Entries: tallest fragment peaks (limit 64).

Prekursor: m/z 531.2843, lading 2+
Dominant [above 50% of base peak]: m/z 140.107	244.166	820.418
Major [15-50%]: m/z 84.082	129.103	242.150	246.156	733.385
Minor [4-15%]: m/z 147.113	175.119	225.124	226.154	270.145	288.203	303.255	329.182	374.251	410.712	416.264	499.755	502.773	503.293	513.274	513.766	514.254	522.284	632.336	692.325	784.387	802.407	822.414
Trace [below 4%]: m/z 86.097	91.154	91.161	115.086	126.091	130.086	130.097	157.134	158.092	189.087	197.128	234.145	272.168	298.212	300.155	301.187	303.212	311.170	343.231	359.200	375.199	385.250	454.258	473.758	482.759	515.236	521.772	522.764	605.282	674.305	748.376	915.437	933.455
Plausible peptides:
1. GK[Propionyl]STEEARK	high
Molecular formula: C43H76N14O17; Calculated mass: 1060.5513 Da; Backbone bonds with an ion: 8 of 8; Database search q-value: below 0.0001; Source protein: Glucose-6-phosphate isomerase (GPI, P06744); Location: 439-447; Taxon: Homo sapiens; Observed mass: 1060.554 Da
Annotation: 147.113 y1, 303.212 y2, 374.251 y3, 503.293 y4, 632.336 y5, 733.385 y6, 820.418 y7, 410.712 y7++, 502.773 y8++, 242.150 b2, 329.182 b3, 129.103 y1-H2O, 130.086 y1-NH3, 802.407 y7-H2O, 225.124 b2-NH3, 311.170 b3-H2O, 301.187 a3, 522.284 precursor-H2O++, 522.764 precursor-NH3++, 84.082 imm. K-NH3

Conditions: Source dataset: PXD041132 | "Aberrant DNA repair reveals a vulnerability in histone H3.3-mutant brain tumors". Organism: Homo sapiens. Conditions of this sample: strain: U2OS; material: cells (histone gel bands from total extract). The digesting enzyme was trypsin. MS2 spectra: HCD, acquired on Q Exactive HF.